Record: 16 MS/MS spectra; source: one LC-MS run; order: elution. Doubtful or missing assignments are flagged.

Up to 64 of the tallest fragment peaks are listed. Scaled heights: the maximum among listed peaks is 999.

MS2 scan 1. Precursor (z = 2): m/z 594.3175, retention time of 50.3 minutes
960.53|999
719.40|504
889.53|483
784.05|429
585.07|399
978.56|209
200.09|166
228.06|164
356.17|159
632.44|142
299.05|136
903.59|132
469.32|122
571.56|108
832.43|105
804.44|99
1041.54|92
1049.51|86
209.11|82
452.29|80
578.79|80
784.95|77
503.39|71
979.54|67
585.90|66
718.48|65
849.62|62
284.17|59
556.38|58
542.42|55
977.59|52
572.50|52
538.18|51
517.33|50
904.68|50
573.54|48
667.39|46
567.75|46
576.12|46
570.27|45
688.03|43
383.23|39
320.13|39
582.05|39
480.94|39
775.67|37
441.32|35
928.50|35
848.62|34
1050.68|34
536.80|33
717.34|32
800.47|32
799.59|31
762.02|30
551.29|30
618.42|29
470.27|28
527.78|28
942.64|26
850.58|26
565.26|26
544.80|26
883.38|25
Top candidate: (cam)-AVAGLSEDQLK, probability 0.70; else something else, probability 0.30
Assigned peaks: {"200.09": "a2", "228.06": "b2", "299.05": "b3", "356.17": "b4", "441.32": "a5", "452.29": "b5-NH3", "469.32": "b5", "470.27": "b5 iso1", "503.39": "y4", "556.38": "b6", "585.07": "prec-H2O(2+)", "632.44": "y5", "667.39": "b7-H2O", "719.40": "y6", "800.47": "b8", "832.43": "y7", "889.53": "y8", "928.50": "b9", "960.53": "y9", "1041.54": "b10"}

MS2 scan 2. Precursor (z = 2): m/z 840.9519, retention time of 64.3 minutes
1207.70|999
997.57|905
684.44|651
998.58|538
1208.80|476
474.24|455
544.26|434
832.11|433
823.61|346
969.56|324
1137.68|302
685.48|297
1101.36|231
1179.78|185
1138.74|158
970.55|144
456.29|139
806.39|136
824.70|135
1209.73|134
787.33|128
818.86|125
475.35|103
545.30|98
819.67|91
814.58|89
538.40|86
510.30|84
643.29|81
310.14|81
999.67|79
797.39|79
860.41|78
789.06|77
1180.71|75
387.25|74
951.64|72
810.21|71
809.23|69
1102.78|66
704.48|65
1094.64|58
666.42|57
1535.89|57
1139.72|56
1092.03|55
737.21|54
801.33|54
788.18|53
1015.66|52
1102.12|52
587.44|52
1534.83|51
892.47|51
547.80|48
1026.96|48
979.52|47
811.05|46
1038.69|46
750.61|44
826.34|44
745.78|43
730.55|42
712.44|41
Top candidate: (cam)-RSGADVSGPIPLPTEK, probability 0.60; else RSGAD(cam)VSGPIPLPTEK, probability 0.05; else something else, probability 0.35
The site of the modification is ambiguous.
Assigned peaks for the first candidate: {"456.29": "y4-H2O", "474.24": "y4", "475.35": "y4 iso1", "544.26": "b5", "545.30": "b5 iso1", "547.80": "b11(2+)", "587.44": "y5", "643.29": "b6", "666.42": "y6-H2O", "684.44": "y6", "685.48": "y6 iso1", "712.44": "b7-H2O", "787.33": "b8", "788.18": "b8 iso1", "797.39": "y7", "832.11": "prec-H2O(2+)", "951.64": "y9", "969.56": "a10", "979.52": "b10-H2O", "997.57": "b10", "998.58": "b10 iso1", "1038.69": "y10", "1094.64": "b11", "1137.68": "y11", "1138.74": "y11 iso1", "1207.70": "b12", "1208.80": "b12 iso1", "1534.83": "b15", "1535.89": "b15 iso1"}

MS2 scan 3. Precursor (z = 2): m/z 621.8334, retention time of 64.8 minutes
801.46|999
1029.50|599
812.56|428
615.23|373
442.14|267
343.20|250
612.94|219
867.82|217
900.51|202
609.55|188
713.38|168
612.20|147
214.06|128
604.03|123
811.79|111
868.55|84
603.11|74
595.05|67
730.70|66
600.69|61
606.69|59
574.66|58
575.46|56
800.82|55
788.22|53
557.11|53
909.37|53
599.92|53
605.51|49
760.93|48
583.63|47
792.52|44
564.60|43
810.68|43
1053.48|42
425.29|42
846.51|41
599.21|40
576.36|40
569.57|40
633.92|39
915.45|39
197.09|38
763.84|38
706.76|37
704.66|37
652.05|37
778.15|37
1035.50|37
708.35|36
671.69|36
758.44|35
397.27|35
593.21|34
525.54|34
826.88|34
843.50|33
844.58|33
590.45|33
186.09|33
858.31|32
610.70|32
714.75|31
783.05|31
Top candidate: NVEVPVSQ(deam)LEK, probability 0.90
Assigned peaks: {"186.09": "a2", "197.09": "b2-NH3", "214.06": "b2", "343.20": "b3", "425.29": "b4-NH3", "442.14": "b4", "612.94": "prec-H2O(2+)", "708.35": "b7-NH3", "801.46": "y7", "900.51": "y8", "1029.50": "y9"}

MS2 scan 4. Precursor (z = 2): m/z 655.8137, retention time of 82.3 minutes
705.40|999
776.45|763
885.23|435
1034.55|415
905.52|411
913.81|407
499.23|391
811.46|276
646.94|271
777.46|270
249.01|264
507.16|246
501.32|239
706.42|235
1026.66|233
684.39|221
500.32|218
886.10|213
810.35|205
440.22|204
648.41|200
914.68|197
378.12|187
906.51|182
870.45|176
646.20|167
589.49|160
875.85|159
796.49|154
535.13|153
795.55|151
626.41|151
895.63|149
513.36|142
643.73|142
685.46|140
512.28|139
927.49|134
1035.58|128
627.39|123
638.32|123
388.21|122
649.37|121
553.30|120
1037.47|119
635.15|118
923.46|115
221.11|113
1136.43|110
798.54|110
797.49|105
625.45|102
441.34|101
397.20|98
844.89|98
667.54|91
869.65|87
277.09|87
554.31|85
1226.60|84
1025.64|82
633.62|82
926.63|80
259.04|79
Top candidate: no peptide assigned

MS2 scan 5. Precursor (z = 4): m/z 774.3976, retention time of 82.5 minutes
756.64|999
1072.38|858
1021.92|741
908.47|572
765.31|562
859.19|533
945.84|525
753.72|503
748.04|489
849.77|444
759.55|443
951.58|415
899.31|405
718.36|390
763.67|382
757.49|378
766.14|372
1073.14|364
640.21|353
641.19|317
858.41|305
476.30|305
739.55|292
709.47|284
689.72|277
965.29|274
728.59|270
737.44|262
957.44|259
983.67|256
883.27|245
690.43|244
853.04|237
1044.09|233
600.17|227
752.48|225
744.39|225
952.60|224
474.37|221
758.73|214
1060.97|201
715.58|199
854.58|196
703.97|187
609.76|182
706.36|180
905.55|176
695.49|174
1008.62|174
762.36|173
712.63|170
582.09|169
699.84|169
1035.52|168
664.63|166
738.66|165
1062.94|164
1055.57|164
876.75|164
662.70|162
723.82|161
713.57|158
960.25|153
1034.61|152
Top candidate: TVIEHESLVTGIVYQDKETPSYESQIK with an M+1 precursor, probability 0.55; else TVIEHESLVTGIVYQ(deam)DKETPSYESQIK, probability 0.40
Deamidation and a 13C precursor both add about 1 Da.
Assigned peaks for the first candidate: {"709.47": "b6", "854.58": "y7", "858.41": "y14(2+)", "951.58": "y8", "952.60": "y8 iso1", "1008.62": "b9", "1021.92": "b18(2+)", "1034.61": "y9-H2O or y18-H2O(2+)", "1072.38": "b19(2+)"}

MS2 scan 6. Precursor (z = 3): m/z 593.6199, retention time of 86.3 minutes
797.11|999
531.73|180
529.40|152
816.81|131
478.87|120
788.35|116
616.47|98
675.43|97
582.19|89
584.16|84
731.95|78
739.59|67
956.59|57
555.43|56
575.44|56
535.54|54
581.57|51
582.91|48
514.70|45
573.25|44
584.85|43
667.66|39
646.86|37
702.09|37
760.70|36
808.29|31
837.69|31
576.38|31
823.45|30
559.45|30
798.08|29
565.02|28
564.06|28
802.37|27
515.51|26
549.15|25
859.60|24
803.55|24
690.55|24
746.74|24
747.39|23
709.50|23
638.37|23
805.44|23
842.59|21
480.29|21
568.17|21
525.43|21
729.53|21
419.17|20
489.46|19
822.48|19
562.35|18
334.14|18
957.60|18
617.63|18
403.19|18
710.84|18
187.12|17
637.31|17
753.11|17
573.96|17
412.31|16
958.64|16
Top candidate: DAN(deam)GQQHAPGWGLDALK, probability 0.95
Assigned peaks: {"478.87": "y9(2+)", "531.73": "y15(3+)", "559.45": "y5", "582.19": "b11(2+)", "616.47": "y6", "617.63": "y6 iso1", "646.86": "y12(2+)", "739.59": "y14(2+)", "788.35": "y15-NH3(2+) or y15-H2O(2+)", "797.11": "y15(2+)", "802.37": "y7", "816.81": "b16(2+)", "859.60": "y8", "956.59": "y9", "957.60": "y9 iso1"}

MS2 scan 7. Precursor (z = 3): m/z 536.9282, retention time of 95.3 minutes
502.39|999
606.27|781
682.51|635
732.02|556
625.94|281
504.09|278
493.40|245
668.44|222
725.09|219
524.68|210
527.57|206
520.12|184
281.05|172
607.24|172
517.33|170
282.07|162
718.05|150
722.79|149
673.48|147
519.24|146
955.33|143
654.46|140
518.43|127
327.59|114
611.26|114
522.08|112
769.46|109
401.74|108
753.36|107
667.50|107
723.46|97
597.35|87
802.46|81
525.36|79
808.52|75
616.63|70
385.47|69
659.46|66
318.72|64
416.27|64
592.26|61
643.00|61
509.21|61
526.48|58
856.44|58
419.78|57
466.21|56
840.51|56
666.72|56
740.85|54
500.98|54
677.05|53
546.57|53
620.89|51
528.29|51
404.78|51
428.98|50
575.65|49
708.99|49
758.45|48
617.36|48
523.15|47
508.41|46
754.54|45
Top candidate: unassigned

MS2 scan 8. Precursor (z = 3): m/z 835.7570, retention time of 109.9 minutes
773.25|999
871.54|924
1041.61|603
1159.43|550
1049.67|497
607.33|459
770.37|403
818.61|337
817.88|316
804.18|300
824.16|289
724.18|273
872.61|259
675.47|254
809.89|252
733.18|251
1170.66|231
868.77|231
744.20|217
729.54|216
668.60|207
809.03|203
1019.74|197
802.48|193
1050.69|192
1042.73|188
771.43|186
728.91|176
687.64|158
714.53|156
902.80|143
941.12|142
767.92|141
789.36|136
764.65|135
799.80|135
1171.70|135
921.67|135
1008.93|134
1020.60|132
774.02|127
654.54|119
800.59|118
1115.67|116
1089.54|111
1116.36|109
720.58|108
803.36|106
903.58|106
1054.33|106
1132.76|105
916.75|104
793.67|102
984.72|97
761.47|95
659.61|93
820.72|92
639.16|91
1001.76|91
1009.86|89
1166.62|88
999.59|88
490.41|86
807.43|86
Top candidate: STPIKVYLN(deam)GNFEGITYPESFK, probability 0.80; else STPIKVYLNGN(deam)FEGITYPESFK, probability 0.15
The site of the modification is ambiguous.
Assigned peaks for the first candidate: {"607.33": "y5", "659.61": "y11(2+) or b12-H2O(2+)", "668.60": "b12(2+)", "733.18": "b13(2+)", "761.47": "b14(2+)", "770.37": "y6", "771.43": "y6 iso1", "773.25": "y20(3+)", "802.48": "y14(2+)", "817.88": "b15(2+)", "868.77": "b16(2+)", "871.54": "y7", "872.61": "y7 iso1", "984.72": "y8", "999.59": "b9-H2O", "1041.61": "y9", "1042.73": "y9 iso1", "1054.33": "y18(2+) or b19-H2O(2+)", "1159.43": "y20(2+)", "1170.66": "y10", "1171.70": "y10 iso1"}

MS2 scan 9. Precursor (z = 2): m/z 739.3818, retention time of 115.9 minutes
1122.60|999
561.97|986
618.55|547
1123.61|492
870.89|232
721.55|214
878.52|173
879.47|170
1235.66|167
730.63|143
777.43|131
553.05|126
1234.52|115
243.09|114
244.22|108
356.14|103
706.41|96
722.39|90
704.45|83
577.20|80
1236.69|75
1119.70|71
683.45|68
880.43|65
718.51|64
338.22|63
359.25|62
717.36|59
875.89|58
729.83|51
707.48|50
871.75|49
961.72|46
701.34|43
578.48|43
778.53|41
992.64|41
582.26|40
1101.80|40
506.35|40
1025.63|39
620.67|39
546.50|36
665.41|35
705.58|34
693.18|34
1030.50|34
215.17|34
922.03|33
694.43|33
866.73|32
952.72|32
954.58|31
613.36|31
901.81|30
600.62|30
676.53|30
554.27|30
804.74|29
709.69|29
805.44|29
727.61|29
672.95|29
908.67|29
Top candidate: EILPFTAQ(deam)AFDPK, probability 0.98
Assigned peaks: {"215.17": "a2", "243.09": "b2", "244.22": "y2", "338.22": "b3-H2O", "356.14": "b3", "359.25": "y3", "506.35": "y4", "553.05": "y10-H2O(2+)", "561.97": "y10(2+)", "577.20": "y5", "618.55": "y11(2+)", "683.45": "b6-H2O", "701.34": "b6", "706.41": "y6", "707.48": "y6 iso1", "730.63": "prec-H2O(2+)", "777.43": "y7", "778.53": "y7 iso1", "878.52": "y8", "954.58": "b9-H2O", "1025.63": "y9", "1119.70": "b10", "1122.60": "y10", "1123.61": "y10 iso1", "1234.52": "b11", "1235.66": "y11", "1236.69": "y11 iso1"}

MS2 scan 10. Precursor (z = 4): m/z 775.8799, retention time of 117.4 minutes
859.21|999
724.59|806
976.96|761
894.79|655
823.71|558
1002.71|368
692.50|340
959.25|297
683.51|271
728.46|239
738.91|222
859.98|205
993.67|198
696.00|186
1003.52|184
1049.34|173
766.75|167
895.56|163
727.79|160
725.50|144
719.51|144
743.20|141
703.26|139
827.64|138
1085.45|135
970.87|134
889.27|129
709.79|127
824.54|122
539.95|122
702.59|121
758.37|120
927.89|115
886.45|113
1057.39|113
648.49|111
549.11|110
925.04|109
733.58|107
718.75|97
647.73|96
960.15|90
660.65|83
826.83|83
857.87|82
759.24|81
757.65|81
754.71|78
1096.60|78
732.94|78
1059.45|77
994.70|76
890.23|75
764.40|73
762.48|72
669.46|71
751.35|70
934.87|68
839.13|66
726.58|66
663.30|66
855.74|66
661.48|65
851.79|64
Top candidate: ATFDIHNSPLSEAAVVGFEYGYNVEN(deam)KK, probability 0.50; else ATFDIHNSPLSEAAVVGFEYGYN(deam)VENKK, probability 0.45
The site of the modification is ambiguous.
Assigned peaks for the first candidate: {"692.50": "b13(2+)", "727.79": "b14(2+)", "823.71": "y14(2+)", "826.83": "b16(2+)", "855.74": "b17(2+)", "859.21": "y15(2+)", "886.45": "b8", "894.79": "y16(2+)", "976.96": "y26(3+)", "993.67": "b19(2+)", "1002.71": "y18(2+)", "1059.45": "y19(2+)", "1096.60": "b10"}

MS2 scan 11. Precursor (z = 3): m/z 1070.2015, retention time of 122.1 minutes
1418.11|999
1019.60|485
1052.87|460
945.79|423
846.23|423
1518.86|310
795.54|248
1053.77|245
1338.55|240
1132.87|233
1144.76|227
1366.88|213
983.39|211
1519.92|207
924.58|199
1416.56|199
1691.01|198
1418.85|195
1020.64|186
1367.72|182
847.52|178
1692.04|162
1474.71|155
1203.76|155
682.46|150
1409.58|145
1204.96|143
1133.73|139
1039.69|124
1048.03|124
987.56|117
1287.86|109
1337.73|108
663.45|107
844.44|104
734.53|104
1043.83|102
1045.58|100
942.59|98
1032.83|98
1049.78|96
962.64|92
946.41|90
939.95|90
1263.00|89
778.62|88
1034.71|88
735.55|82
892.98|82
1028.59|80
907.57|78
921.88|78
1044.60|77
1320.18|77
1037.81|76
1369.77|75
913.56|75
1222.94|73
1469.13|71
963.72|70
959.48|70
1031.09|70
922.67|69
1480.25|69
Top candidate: (cam)-GFIPVNDKFETNVPNIYAIGDIATSHYR, probability 0.30; else something else, probability 0.70
Assigned peaks: {"663.45": "y5", "734.53": "y6", "846.23": "y15(2+)", "847.52": "y7", "945.79": "y25(3+)", "962.64": "y8", "963.72": "y8 iso1", "983.39": "y26(3+)", "1019.60": "y9", "1020.64": "y9 iso1", "1203.76": "y11", "1263.00": "y22(2+)", "1287.86": "b11-H2O", "1366.88": "y12", "1418.11": "y25(2+)", "1474.71": "y26(2+)", "1518.86": "b13", "1519.92": "b13 iso1", "1691.01": "y15", "1692.04": "y15 iso1"}

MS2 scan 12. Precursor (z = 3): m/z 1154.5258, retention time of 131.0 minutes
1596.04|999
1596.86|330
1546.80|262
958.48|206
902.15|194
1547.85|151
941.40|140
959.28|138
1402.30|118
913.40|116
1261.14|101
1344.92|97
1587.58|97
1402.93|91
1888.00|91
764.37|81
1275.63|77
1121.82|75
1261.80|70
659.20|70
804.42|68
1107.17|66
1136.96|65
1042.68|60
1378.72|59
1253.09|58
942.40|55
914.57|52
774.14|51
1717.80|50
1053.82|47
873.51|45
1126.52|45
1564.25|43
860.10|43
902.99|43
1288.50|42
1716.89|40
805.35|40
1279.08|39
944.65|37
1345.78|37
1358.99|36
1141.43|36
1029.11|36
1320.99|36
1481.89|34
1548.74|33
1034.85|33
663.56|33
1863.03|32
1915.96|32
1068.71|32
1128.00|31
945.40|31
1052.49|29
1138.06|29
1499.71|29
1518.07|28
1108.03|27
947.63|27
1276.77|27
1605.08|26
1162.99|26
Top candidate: M(ox)QGYNVLHPMGWD(-h2o)AFGLPAEQYALDTGNDPR, probability 0.80; else something else, probability 0.20
Assigned peaks: {"764.37": "b13(2+)", "804.42": "b7-H2O", "873.51": "b15(2+)", "902.15": "b16(2+)", "941.40": "b8-H2O or y9-NH3", "958.48": "y9", "959.28": "y9 iso1", "1042.68": "b19(2+)", "1107.17": "b20(2+)", "1344.92": "b24(2+)", "1378.72": "y12", "1402.30": "b25(2+)", "1546.80": "y14", "1547.85": "y14 iso1", "1587.58": "b29-NH3(2+)", "1596.04": "b29(2+)", "1716.89": "y16", "1915.96": "b17"}

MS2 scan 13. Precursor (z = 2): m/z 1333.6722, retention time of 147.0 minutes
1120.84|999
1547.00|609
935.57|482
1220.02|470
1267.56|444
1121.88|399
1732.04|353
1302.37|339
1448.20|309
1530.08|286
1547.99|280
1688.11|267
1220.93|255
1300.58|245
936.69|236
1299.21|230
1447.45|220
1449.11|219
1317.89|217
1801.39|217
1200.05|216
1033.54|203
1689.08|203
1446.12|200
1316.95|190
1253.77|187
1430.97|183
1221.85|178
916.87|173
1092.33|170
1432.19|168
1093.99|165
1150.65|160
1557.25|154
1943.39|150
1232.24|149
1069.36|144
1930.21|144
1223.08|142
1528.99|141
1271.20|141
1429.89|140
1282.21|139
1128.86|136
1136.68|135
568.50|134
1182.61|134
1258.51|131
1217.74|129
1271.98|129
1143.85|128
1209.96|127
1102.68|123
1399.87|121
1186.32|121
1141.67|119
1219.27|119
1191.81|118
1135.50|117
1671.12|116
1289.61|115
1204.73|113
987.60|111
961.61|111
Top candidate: M(ox)SQVFQEINQIIVK(cam)PLDEIYAD, probability 0.40; else something else, probability 0.60
Assigned peaks: {"935.57": "y8", "936.69": "y8 iso1", "961.61": "b8-H2O", "1093.99": "b18(2+) or b9", "1102.68": "y9-H2O", "1120.84": "y9", "1121.88": "y9 iso1", "1204.73": "b10-NH3", "1220.02": "y10", "1220.93": "y10 iso1", "1267.56": "b21(2+)", "1316.95": "b11-H2O", "1317.89": "b11-NH3", "1429.89": "b12-H2O", "1430.97": "b12-NH3", "1446.12": "y12", "1448.20": "b12", "1449.11": "b12 iso1", "1528.99": "b13-H2O", "1530.08": "b13-NH3", "1547.00": "b13", "1547.99": "b13 iso1", "1671.12": "y14-NH3", "1688.11": "y14", "1689.08": "y14 iso1", "1732.04": "b14", "1801.39": "y15", "1930.21": "y16"}

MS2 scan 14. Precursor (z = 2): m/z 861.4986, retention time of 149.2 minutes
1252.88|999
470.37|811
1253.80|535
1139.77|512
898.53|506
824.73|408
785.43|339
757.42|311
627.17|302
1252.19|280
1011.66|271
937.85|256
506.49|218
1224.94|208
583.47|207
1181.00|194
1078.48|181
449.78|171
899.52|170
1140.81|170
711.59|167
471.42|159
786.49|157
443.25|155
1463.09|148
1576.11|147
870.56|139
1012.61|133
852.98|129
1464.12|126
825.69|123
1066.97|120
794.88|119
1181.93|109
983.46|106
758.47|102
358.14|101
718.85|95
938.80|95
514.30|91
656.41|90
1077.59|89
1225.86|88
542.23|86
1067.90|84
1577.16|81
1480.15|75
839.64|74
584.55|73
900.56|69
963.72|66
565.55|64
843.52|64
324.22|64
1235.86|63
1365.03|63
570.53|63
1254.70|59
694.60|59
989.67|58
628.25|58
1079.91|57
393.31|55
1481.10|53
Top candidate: M(ox)LD(-h2o)IANEILQLPLLK, probability 0.85; else something else, probability 0.15
Assigned peaks: {"358.14": "b3", "443.25": "a4", "470.37": "y4", "514.30": "a5", "542.23": "b5", "565.55": "y5-H2O", "583.47": "y5", "584.55": "y5 iso1", "656.41": "b6", "694.60": "y6-NH3", "711.59": "y6", "785.43": "b7", "786.49": "b7 iso1", "824.73": "y7", "825.69": "y7 iso1", "852.98": "prec-H2O(2+)", "870.56": "a8", "898.53": "b8", "899.52": "b8 iso1", "937.85": "y8", "938.80": "y8 iso1", "1011.66": "b9", "1012.61": "b9 iso1", "1066.97": "y9", "1067.90": "y9 iso1", "1139.77": "b10", "1140.81": "b10 iso1", "1181.00": "y10", "1181.93": "y10 iso1", "1235.86": "b11-NH3", "1252.88": "b11", "1253.80": "b11 iso1", "1365.03": "y12", "1463.09": "b13", "1464.12": "b13 iso1", "1576.11": "b14", "1577.16": "b14 iso1"}

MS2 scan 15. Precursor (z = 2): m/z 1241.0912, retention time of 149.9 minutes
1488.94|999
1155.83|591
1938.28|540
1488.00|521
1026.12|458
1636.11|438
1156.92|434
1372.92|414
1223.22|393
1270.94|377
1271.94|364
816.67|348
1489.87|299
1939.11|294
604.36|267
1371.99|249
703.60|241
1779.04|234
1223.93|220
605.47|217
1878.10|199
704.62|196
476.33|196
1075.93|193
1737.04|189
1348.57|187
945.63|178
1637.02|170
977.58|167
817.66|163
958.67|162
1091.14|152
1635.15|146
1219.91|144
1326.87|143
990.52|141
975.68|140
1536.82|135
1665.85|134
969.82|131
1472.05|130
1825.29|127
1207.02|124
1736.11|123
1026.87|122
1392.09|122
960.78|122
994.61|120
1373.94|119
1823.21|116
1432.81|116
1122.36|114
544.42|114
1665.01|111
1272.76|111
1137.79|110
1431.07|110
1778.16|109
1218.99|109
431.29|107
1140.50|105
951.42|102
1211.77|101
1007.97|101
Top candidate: DSEVLN(deam)STFGC(cam)DPLEIVQTISR, probability 0.95
Assigned peaks: {"431.29": "b4", "476.33": "y4", "544.42": "b5", "604.36": "y5", "703.60": "y6", "816.67": "y7", "817.66": "y7 iso1", "945.63": "y8", "969.82": "y17(2+)", "977.58": "b9-NH3", "994.61": "b9", "1026.12": "y18(2+)", "1075.93": "y19(2+)", "1137.79": "y10-H2O", "1140.50": "y20(2+)", "1155.83": "y10", "1156.92": "y10 iso1", "1211.77": "b11", "1270.94": "y11", "1271.94": "y11 iso1", "1326.87": "b12", "1431.07": "y12", "1488.00": "y13", "1536.82": "b14", "1635.15": "y14", "1665.85": "b15", "1736.11": "y15", "1779.04": "b16", "1823.21": "y16", "1878.10": "b17", "1938.28": "y17", "1939.11": "y17 iso1"}

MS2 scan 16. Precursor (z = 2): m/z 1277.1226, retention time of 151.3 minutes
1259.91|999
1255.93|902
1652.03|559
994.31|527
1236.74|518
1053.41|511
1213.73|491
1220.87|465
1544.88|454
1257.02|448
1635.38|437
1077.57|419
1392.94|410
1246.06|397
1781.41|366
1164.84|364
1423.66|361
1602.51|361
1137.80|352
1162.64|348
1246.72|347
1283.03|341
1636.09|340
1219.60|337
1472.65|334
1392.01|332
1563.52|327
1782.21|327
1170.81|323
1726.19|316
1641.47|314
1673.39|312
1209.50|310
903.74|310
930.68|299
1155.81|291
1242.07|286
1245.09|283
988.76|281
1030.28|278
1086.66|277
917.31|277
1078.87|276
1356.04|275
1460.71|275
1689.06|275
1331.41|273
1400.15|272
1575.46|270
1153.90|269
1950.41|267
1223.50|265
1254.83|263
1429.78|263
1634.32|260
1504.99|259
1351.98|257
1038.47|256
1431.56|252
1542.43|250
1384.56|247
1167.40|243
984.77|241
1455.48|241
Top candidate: QSIADNATTKQNQNYTDSSPNKK, probability 0.45; else something else, probability 0.55
Assigned peaks: {"1030.28": "b10", "1077.57": "y19(2+)", "1652.03": "y14"}

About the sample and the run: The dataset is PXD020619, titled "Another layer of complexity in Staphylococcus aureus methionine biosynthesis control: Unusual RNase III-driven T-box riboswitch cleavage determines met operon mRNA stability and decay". The sample under study is from Staphylococcus aureus subsp. aureus str. Newman. Sample conditions: strain: Newman; material: cells; medium: chemically defined medium without methionine; treatment: methionine addition after methionine deprivation; dose: 10 mM methionine; time: 60 min after methionine addition; method: Orbitrap Elite, label-free. The digesting enzyme was trypsin. Fragmentation mode: CID. The fragment scans are low resolution (about ±0.5 m/z).